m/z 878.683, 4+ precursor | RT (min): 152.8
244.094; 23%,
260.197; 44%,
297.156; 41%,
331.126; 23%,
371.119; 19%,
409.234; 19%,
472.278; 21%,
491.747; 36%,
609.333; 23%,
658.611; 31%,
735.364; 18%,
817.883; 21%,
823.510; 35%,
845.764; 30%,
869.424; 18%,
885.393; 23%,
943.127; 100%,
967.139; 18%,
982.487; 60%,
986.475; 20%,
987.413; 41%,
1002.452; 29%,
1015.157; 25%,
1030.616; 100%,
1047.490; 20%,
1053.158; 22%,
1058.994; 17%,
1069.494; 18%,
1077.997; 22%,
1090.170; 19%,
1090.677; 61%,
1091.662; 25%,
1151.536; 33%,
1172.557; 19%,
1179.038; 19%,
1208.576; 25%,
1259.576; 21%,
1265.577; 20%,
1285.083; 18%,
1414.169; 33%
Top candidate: LLQDSGAPDGTLNIIHGQHDAVN(deam)FIC(cam)DHPDIK
P(correct): 0.75
Close rivals: LLQDSGAPDGTLNIIHGQ(deam)HDAVNFIC(cam)DHPDIK - 0.10; something else - 0.15
The site of the modification is ambiguous.
From protein: Methylmalonate-semialdehyde/malonate-semialdehyde dehydrogenase [acylating], mitochondrial (Aldh6a1, Q9EQ20)
Organism: Mus musculus
Observed mass: 3510.703 Da
Ions assigned for the leading candidate: 260.20 -> y2, 331.13 -> int(QDS), 472.28 -> y4, 609.33 -> y5, 943.13 -> y25^3+, 1002.45 -> y17^2+, 1053.16 -> y29^3+, 1058.99 -> y18^2+, 1172.56 -> y20^2+, 1259.58 -> y10, 1265.58 -> b13-NH3, 1414.17 -> y25^2+

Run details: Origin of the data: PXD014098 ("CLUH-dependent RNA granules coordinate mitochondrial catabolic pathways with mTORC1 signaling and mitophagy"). Sample organism: Mus musculus. Recorded for this sample: material: primary hepatocytes; genotype: liver-specific Cluh knockout. Proteins were cut into peptides with trypsin. How were the spectra acquired? On Q Exactive, using HCD.